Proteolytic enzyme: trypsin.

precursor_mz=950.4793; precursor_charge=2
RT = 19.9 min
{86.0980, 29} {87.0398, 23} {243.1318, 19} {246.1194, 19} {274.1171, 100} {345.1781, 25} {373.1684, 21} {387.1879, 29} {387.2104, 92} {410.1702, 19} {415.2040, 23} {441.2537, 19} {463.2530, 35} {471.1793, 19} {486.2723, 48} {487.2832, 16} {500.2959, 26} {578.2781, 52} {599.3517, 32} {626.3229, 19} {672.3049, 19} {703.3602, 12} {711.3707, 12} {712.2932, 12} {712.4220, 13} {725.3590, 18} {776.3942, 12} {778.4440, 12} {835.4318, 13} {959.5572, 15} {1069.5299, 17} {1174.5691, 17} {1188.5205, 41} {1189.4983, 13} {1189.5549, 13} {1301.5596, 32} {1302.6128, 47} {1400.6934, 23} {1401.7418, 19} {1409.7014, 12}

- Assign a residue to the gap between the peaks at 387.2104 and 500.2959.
  Gap 113.0855: leucine or isoleucine (L/I), residue mass 113.0841.

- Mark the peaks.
  b2 274.12; b3 387.21; y5 578.28; y10 1188.52; y4 463.25; b5 599.35; imm L/I 86.10; b4 500.30; y3-NH3 345.18; y12 1400.69; y6 725.36

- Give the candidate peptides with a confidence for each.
  1) LC(+57.02)LLVLDSFNFDTQSK [0.99]

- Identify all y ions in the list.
  y4, y5, y6, y10 and y12.

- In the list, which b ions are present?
  b2, b3, b4 and b5.

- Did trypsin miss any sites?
  Zero.